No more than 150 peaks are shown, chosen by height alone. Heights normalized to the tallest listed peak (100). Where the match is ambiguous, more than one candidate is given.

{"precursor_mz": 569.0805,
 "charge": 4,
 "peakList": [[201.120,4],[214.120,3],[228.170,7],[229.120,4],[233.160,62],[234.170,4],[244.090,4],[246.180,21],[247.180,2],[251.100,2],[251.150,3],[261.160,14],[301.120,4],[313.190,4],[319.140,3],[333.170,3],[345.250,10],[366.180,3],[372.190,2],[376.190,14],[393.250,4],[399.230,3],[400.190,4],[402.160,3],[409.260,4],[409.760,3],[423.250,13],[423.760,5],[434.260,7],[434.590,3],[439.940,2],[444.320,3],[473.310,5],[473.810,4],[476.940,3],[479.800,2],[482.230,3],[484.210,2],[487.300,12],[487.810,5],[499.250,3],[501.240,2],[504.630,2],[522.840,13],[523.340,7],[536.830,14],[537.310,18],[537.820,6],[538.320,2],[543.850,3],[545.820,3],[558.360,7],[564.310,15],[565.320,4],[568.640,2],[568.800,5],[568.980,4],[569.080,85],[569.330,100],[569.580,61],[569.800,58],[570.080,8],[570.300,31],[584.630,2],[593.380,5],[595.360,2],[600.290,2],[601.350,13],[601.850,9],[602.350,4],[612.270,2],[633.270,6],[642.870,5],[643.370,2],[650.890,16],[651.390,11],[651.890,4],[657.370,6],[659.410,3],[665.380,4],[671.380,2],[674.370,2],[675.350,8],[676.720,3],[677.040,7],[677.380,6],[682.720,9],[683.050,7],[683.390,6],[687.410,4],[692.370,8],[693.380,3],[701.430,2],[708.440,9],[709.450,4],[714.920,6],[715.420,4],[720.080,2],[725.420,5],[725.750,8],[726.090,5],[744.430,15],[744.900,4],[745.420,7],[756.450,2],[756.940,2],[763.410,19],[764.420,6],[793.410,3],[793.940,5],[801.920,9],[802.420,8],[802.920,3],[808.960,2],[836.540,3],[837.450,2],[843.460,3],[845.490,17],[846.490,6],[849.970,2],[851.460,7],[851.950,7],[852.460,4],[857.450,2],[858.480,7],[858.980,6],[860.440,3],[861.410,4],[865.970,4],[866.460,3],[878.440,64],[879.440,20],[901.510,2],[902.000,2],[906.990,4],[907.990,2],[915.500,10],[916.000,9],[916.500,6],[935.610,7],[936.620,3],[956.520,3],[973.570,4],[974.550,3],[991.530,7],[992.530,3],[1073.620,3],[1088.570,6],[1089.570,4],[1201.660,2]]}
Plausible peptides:
* VKLERPVIHIDQTGENVVVK [0.99]
Calculated monoisotopic mass: 2272.2903 Da | Error: +1.1 ppm | Cleavages seen: 13 of 19 | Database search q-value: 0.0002 | Taxon: Rattus norvegicus | Neutral mass: 2272.293 Da | Order not shown by the fragments: L3-I8, V19-K20
What each peak is: 246.180 is y(2)+; 345.250 is y(3)+; 444.320 is y(4)+; 558.360 is y(5)+; 687.410 is y(6)+; 744.430 is y(7)+; 845.490 is y(8)+; 423.250 is y(8)++; 1088.570 is y(10)+; 1201.660 is y(11)+; 682.720 is y(18)+++; 725.420 is y(19)+++; 228.170 is b(2)+; 935.610 is b(8)+; 536.830 is b(9)++; 593.380 is b(10)++; 650.890 is b(11)++; 434.260 is b(11)+++; 714.920 is b(12)++; 476.940 is b(12)+++; 793.940 is b(14)++; 858.480 is b(15)++; 915.500 is b(16)++; 676.720 is b(18)+++; 956.520 is y(9)-NH3+; 756.450 is b(13)-H2O++; 756.940 is b(13)-NH3++; 849.970 is b(15)-NH3++; 906.990 is b(16)-NH3++; 569.080 is parent++++; 313.190 is int. NVV; 366.180 is int. HID; 434.590 is b(11)+++ iso1; 569.330 is parent++++ iso1; 569.580 is parent++++ iso2; 651.390 is b(11)++ iso1; 651.890 is b(11)++ iso2; 683.050 is y(18)+++ iso1; 683.390 is y(18)+++ iso2; 715.420 is b(12)++ iso1; 725.750 is y(19)+++ iso1; 726.090 is y(19)+++ iso2; 846.490 is y(8)+ iso1; 858.980 is b(15)++ iso1; 916.000 is b(16)++ iso1; 916.500 is b(16)++ iso2; 936.620 is b(8)+ iso1; 1089.570 is y(10)+ iso1

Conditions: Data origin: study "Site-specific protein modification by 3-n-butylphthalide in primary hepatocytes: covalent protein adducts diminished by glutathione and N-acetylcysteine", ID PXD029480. Material from Rattus norvegicus was analysed. Digestion enzyme: trypsin. The data come from Q Exactive HF-X.